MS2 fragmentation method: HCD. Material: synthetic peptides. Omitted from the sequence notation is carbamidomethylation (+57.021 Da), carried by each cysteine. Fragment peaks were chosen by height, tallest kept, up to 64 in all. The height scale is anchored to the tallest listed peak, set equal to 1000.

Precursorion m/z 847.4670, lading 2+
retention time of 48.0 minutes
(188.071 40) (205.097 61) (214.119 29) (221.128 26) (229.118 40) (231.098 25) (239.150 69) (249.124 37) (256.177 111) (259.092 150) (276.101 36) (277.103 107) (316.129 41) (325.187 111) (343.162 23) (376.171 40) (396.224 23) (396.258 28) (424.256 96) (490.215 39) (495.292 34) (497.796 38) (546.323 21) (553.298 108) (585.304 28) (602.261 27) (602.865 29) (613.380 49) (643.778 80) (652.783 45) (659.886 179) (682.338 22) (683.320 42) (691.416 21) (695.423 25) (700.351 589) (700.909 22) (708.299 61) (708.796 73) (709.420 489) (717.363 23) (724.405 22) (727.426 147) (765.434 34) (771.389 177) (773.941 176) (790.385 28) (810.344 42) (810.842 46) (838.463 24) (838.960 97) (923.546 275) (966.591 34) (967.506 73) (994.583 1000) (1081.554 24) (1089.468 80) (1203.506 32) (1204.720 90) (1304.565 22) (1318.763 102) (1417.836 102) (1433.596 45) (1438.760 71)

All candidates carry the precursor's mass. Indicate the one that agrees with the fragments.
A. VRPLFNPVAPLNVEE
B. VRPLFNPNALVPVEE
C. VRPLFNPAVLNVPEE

Answer: A, VRPLFNPVAPLNVEE.

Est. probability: 99%
Assigned peaks: int. NV = 214.119, int. VE = 229.118, b2-NH3 = 239.150, b2 = 256.177, y2-H2O = 259.092, y2 = 277.103, int. PLN = 325.187, int. NVE = 343.162, y3 = 376.171, int. APLN = 396.224, int. PLNV = 424.256, y4 = 490.215, b9 2+ = 497.796, b10 2+ = 546.323, int. PLNVE = 553.298, b11 2+ = 602.865, b5 = 613.380, b12 2+ = 659.886, y6-H2O = 682.338, y6-NH3 = 683.320, y6 = 700.351, b13-NH3 2+ = 700.909, b13 2+ = 709.420, b6 = 727.426, b14-NH3 2+ = 765.434, y7 = 771.389, b14 2+ = 773.941, precursor-H2O 2+ = 838.463, precursor-NH3 2+ = 838.960, b8 = 923.546, a9 = 966.591, y9 = 967.506, b9 = 994.583, y10 = 1081.554, b11 = 1204.720, b12 = 1318.763, b13 = 1417.836, y13 = 1438.760